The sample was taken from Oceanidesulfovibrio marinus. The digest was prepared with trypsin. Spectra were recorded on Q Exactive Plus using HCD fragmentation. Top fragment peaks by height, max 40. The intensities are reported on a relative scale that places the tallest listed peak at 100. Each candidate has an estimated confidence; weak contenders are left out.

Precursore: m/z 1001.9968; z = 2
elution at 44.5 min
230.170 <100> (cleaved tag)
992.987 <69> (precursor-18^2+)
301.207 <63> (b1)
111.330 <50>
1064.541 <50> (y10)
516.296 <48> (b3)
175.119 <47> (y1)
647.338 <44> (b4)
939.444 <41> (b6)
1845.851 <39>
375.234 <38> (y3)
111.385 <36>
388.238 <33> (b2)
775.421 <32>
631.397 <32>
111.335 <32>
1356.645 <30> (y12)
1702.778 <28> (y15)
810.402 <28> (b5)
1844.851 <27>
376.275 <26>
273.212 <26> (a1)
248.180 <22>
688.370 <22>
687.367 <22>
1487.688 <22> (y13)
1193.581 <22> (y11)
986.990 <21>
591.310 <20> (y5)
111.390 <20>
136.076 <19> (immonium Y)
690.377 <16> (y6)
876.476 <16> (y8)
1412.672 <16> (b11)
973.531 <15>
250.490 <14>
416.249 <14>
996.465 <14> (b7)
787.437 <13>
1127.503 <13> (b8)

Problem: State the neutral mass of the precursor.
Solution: 2001.979 Da, where the mass equals 2 times (m/z − 1.00728).

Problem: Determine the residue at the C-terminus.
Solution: Residue: arginine (R).

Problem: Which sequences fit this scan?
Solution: [+229.1629]-ASQMYEGMSVVSELSR
How sure: 99%
Other contenders: none found

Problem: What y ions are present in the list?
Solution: y1, y3, y5, y6, y8, y10, y11, y12, y13 and y15.

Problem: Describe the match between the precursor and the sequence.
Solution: m/z calculated: 1001.9924. Resulting error: +4.4 ppm.

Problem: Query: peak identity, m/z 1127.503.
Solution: Peak at m/z 1127.503, assigned b8: the first 8 residues (ASQMYEGM), charge 1+.